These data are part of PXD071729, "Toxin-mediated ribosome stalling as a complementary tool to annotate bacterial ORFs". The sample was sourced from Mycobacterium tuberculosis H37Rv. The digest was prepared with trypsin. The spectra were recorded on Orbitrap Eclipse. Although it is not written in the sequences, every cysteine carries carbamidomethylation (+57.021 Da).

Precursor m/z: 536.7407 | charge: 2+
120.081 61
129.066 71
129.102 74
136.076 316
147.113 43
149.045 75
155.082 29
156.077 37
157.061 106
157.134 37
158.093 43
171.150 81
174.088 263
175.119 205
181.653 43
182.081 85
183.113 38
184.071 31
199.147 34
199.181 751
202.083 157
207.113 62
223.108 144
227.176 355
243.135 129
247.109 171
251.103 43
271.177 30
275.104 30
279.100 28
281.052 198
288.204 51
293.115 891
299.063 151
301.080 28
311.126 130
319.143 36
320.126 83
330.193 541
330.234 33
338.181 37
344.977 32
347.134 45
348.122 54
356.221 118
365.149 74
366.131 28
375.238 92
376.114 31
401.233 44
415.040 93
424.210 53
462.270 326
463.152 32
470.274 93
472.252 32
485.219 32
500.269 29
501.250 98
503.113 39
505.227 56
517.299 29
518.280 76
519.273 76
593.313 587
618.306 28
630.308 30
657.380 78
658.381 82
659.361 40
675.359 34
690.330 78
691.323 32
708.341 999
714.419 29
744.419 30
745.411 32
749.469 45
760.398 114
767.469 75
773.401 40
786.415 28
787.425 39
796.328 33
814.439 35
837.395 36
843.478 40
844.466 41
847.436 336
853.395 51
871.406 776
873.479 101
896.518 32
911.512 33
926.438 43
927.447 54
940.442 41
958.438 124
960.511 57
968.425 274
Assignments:
y1	175.119
y2	288.204
y3	375.238
y4	462.270
y5	593.313
y6	708.341
y7	871.406
y8	958.438
b2	202.083
b3	365.149
y1-17	158.093
y2-17	271.177
y6-18	690.330
y7-18	853.395
b2-18	184.071
b3-18	347.134
b3-17	348.122
b4-17	463.152
a2	174.088
internal SYD	366.131
immonium Y	136.076
Interpretation: NSYDMSSLR, firm, 99%
Mods: none; Molecular formula: C43H69N13O17S; Calculated mass: 1071.4655 Da; Precursor mass error: +1.2 ppm; Share of listed intensity explained: 37%; Cleavages seen: 8 of 8; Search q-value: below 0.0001; Residues whose order the peaks leave open: none